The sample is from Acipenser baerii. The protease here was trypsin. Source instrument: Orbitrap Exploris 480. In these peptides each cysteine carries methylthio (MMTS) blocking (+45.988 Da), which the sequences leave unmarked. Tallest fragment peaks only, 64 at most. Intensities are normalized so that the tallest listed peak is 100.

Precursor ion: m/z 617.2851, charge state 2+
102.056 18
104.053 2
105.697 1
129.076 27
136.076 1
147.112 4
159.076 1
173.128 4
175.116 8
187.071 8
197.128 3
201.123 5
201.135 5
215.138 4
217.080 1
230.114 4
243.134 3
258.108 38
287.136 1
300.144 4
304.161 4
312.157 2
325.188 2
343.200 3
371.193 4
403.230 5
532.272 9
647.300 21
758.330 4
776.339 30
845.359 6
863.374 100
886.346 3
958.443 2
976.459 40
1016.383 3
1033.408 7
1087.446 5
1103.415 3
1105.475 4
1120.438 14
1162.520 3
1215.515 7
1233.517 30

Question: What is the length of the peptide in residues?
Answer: Number of residues: 11.

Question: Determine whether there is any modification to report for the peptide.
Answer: No, there is none to report.

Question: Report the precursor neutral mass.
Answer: Take the m/z, subtract 1.00728, multiply what remains by 2, and you get 1232.556 Da.

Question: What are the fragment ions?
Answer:
- y1 +R, 175.116
- y2 +E, 304.161
- y3 +V, 403.230
- y4 +E, 532.272
- y5 +D, 647.300
- y6 +E, 776.339
- y7 +S, 863.374
- y8 +L, 976.459
- y10 +GE, 1162.520
- b3 +AGE, 258.108
- b4 +L, 371.193
- y2-17, 287.136
- y6-18, 758.330
- y7-18, 845.359
- y8-18, 958.443
- a3, 230.114
- a4, 343.200
- int GE-28, 159.076
- int LS-28, 173.128
- int GE, 187.071
- int LS, 201.123
- int EL-28, 215.138
- int SE, 217.080
- int EL, 243.134
- immonium E, 102.056

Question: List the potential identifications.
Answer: AGELSEDEVER 0.99

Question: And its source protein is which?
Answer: Small ribosomal subunit protein uS13 (RPS18, A0A2Z4EE47), residues 56 to 66.

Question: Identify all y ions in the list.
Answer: y1, y2, y3, y4, y5, y6, y7, y8 and y10.

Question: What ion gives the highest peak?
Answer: m/z 863.374 = y7; the last 7 residues (SEDEVER), charge 1+.